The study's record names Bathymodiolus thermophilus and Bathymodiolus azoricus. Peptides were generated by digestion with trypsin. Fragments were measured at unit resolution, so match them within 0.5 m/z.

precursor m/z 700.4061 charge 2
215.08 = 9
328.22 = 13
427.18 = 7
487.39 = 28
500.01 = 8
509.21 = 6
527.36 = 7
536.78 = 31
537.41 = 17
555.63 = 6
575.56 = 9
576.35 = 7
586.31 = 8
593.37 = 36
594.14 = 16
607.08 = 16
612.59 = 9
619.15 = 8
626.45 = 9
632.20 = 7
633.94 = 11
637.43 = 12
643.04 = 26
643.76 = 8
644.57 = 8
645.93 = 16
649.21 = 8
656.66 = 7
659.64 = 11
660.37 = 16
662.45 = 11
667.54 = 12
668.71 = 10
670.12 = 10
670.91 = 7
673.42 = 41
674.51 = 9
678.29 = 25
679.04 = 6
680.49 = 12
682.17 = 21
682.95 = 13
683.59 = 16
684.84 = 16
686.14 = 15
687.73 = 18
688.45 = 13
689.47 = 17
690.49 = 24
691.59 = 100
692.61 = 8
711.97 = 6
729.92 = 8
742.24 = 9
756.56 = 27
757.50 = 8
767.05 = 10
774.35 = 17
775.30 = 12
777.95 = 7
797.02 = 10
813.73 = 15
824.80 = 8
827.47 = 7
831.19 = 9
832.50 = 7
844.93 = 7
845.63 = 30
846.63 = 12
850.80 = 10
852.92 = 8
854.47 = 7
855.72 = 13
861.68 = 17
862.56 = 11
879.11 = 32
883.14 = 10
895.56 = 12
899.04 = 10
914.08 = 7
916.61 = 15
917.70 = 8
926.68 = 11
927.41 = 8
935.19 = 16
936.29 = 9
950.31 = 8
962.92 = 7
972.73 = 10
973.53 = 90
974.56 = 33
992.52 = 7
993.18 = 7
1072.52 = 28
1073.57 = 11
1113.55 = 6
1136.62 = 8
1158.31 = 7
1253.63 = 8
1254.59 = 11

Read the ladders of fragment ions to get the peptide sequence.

The precursor m/z of 700.4061 at charge 2+ translates to a neutral mass of 1398.798 Da.

Reading the y ions from the C-terminus, with water plus a proton (19.018) as the start:
y(n) 487.39: +468.37 = an unresolved gap
y(n) 673.42: +186.03 = W
y(n) 774.35: +100.93 = T
y(n) 845.63: +71.28 = A
y(n) 916.61: +70.98 = A
y(n) 973.53: +56.92 = G
y(n) 1072.52: +98.99 = V
Subtracting the last y ion from MH+: 327.28 = an unresolved gap

b series, read from the N-terminus, starting from a proton (1.007):
b2 215.08: +214.07 = tentatively D + V, or L/I + T, order unknown
b3 328.22: +113.14 = L/I
b4 427.18: +98.96 = V
b(n) 626.45: +199.27 = tentatively A + K/Q, order unknown
b(n) 1253.63: +627.18 = an unresolved gap
Delta mass, final b ion to full peptide (MH+ minus water): 128.16 = K/Q

Across the two ladders, b 1253.63 to the complement of y 487.39: 340.21 = an unresolved gap

Result: <gap 214.07>LVGAATW<gap 340.21>(K/Q), incomplete where a mass is shown. Mass does not tell L from I, so L stands for either.

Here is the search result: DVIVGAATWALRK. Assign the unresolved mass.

Gap 214.07 -> DV (214.095)
Gap 340.21 -> ALR (340.222)
Whole peptide: calculated 1398.798 Da, measured 1398.798.

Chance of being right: 99%
Peak labels:
215.08 b2
328.22 b3
427.18 b4
487.39 y4
527.36 a6
536.78 y10²⁺
593.37 y11²⁺
626.45 b7
643.04 y12²⁺
673.42 y5
674.51 y5 M+1
691.59 prec-H2O²⁺
774.35 y6
827.47 y7-H2O
845.63 y7
846.63 y7 M+1
916.61 y8
917.70 y8 M+1
973.53 y9
974.56 y9 M+1
1072.52 y10
1073.57 y10 M+1
1253.63 b12